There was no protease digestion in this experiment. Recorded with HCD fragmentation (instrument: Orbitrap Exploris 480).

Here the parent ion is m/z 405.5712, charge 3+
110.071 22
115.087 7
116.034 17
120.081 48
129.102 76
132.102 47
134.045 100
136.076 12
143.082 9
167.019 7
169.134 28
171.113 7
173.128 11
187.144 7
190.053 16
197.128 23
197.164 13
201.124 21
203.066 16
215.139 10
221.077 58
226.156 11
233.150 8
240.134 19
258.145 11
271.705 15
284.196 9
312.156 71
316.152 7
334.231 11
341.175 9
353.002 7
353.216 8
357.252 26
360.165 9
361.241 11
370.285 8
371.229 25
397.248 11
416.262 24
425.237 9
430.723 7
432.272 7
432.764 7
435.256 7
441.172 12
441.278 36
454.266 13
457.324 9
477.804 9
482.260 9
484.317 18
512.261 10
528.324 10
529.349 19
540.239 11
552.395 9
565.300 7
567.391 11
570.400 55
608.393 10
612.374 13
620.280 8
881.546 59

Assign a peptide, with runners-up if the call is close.
1. KKISIPVDISD, 99%

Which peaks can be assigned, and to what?
- 134.045: y1
- 221.077: y2
- 129.102: b2²⁺
- 370.285: b3
- 570.400: b5
- 334.231: b6²⁺
- 881.546: b8
- 441.278: b8²⁺
- 116.034: y1-H2O
- 203.066: y2-H2O
- 316.152: y3-H2O
- 432.272: b8-H2O²⁺
- 432.764: b8-NH3²⁺
- 312.156: internal-PVD
- 397.248: internal-SIPV

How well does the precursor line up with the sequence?
With a calculated m/z of 405.5712, the error comes to 0.0 ppm.

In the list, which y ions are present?
y1 and y2.